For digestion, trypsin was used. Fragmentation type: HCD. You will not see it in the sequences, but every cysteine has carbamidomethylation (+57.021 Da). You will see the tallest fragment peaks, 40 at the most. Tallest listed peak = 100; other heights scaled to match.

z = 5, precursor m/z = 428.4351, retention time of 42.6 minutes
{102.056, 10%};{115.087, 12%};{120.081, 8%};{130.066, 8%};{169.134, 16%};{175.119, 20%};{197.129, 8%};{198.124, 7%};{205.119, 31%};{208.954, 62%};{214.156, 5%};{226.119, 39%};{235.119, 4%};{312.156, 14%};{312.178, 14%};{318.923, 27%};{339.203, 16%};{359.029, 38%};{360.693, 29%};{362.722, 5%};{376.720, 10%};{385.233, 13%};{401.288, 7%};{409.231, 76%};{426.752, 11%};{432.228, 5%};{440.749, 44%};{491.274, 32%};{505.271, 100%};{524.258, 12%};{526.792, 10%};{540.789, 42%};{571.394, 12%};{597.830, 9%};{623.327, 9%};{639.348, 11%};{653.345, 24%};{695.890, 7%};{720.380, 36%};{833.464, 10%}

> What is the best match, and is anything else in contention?
RRGPVWQEAPQLPVDPHR (almost certain, 99%)

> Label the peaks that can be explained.
102.056 → imm(E)
169.134 → internal-PV-CO
175.119 → y1
197.129 → internal-PV
198.124 → internal-PQ-CO
205.119 → y3^2+
226.119 → internal-PQ
235.119 → internal-PH
312.156 → internal-PVD
312.178 → y2
339.203 → internal-PQL
360.693 → y6^2+
376.720 → b6^2+
409.231 → y3
440.749 → b7^2+
505.271 → b8^2+
524.258 → y4
540.789 → b9^2+
623.327 → y5
653.345 → b11^2+
720.380 → y6
833.464 → y7

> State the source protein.
ATP-dependent RNA helicase DHX30 (DHX30, Q7L2E3), residues 423 to 440.

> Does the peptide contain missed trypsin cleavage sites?
Yes, 2: after R1 and R2.

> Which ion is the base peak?
Peak m/z 505.271 -> b8^2+: the first 8 residues (RRGPVWQE), charge 2+.

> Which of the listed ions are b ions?
b6, b7, b8, b9 and b11.